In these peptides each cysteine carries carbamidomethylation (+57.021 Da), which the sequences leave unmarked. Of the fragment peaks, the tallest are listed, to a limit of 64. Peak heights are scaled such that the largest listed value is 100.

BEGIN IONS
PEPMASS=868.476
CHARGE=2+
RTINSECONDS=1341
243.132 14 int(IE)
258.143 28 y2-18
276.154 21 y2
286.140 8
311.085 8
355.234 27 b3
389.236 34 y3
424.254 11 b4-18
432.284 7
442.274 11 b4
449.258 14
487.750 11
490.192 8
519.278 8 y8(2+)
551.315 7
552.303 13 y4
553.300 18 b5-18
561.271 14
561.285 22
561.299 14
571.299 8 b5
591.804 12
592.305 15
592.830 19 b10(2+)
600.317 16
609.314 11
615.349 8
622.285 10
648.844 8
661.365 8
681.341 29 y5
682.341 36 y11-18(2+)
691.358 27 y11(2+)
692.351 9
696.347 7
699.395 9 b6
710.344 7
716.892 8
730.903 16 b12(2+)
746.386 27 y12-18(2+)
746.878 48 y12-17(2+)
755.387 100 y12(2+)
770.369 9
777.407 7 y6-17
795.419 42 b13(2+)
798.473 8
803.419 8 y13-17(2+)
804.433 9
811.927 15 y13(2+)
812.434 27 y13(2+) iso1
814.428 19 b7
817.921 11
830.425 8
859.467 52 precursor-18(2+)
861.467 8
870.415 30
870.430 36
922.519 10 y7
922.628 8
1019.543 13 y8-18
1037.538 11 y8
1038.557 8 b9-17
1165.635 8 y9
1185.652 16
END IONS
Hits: {"LLQSEKDKIEYLEK": "99%"}
Modifications: none | Chemical formula: C78H130N18O26 | Calculated monoisotopic mass: 1734.9404 Da | Share of listed intensity explained: 66% | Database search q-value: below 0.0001

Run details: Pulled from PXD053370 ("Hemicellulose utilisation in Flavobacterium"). The analysed material came from Flavobacterium sp. F52. Conditions of this sample: strain: DSM2064 (UW101); material: whole cells; medium: minimal A medium with xyloglucan. The protease here was trypsin. Data acquired on Orbitrap Fusion.